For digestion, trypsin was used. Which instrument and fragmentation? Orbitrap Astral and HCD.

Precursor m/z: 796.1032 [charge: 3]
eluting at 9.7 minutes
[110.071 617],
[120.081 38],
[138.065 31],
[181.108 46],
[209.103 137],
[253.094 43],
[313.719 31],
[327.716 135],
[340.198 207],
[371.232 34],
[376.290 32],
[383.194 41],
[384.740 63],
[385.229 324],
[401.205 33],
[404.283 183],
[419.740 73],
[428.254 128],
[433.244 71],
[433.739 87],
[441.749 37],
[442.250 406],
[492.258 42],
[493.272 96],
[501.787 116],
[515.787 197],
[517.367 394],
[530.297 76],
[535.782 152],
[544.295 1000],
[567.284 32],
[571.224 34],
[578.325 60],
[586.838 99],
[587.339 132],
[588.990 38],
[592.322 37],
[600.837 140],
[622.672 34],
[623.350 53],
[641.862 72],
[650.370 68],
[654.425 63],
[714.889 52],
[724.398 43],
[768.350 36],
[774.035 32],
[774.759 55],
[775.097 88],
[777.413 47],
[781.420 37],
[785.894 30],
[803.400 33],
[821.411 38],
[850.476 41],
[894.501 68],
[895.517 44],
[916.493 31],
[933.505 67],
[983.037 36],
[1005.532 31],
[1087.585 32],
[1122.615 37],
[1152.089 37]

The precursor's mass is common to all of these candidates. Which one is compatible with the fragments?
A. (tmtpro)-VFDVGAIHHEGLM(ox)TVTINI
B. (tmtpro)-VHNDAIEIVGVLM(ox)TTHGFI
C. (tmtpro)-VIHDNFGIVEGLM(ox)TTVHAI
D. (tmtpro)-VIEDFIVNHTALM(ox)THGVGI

C, namely (tmtpro)-VIHDNFGIVEGLM(ox)TTVHAI.

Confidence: fairly high
Fragment annotation: {"H immonium": 110.071, "F immonium": 120.081, "int. HA-28": 181.108, "int. HA": 209.103, "int. HD": 253.094, "b3^2": 327.716, "y3": 340.198, "a1": 376.290, "b4^2": 385.229, "b1": 404.283, "b5-18^2": 433.244, "b5-17^2": 433.739, "b5^2": 442.250, "b6^2": 515.787, "b2": 517.367, "b7-17^2": 535.782, "b7^2": 544.295, "b8-17^2": 592.322, "b8^2": 600.837, "y6-18": 623.350, "b9-17^2": 641.862, "b9^2": 650.370, "b3": 654.425, "b10^2": 714.889, "y7-64": 724.398, "precursor-64^3": 774.759, "precursor-64^3 13C": 775.097, "y9-64": 894.501, "b7": 1087.585, "y11-64": 1122.615}